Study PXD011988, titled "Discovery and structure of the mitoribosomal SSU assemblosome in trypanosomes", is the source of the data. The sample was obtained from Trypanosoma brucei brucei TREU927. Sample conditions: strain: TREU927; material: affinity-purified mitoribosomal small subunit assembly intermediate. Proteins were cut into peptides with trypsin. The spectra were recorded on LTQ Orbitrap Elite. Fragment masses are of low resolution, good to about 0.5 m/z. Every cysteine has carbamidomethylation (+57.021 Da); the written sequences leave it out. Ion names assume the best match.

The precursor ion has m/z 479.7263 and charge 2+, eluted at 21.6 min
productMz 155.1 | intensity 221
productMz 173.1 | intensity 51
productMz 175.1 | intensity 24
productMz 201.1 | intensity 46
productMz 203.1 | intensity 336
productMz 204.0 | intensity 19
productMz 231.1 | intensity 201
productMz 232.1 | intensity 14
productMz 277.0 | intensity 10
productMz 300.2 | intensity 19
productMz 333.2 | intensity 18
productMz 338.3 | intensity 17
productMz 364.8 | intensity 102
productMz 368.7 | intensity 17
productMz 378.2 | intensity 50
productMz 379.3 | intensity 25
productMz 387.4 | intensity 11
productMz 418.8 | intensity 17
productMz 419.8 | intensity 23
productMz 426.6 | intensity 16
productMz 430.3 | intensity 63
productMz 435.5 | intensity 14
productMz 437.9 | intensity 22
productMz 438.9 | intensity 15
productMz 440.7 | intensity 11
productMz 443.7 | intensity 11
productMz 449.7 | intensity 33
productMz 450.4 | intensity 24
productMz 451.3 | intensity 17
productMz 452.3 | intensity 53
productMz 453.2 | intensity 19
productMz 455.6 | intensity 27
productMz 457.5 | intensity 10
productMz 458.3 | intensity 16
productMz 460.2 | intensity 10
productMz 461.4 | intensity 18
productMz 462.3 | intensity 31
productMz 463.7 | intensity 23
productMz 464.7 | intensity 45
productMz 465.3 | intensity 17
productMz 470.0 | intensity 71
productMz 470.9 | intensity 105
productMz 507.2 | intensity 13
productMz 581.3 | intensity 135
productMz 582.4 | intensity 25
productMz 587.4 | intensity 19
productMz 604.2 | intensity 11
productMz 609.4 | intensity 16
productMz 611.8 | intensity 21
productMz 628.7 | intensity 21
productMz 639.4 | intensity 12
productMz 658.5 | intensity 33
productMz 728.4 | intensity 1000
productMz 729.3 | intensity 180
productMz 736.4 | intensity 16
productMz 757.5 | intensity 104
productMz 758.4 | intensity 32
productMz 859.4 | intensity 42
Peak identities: 175.1 (y1), 452.3 (y3), 581.3 (y4), 728.4 (y5), 364.8 (y5++), 859.4 (y6), 430.3 (y6++), 231.1 (b2), 378.2 (b3), 203.1 (a2), 470.9 (prec-H2O++), 453.2 (y3 isotope), 582.4 (y4 isotope), 729.3 (y5 isotope)
ID: VMFENYR
ID confidence: secure
Alternatives: -
Modifications: none
Chemical formula: C43H63N11O12S
Share of listed intensity explained: 65%
Backbone bonds with an ion: 5 of 6
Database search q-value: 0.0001
From protein: Ribosomal protein S9 (Tb08.28F14.630, Q57W62)
Protein positions: 246-252
Protein's organism: Trypanosoma brucei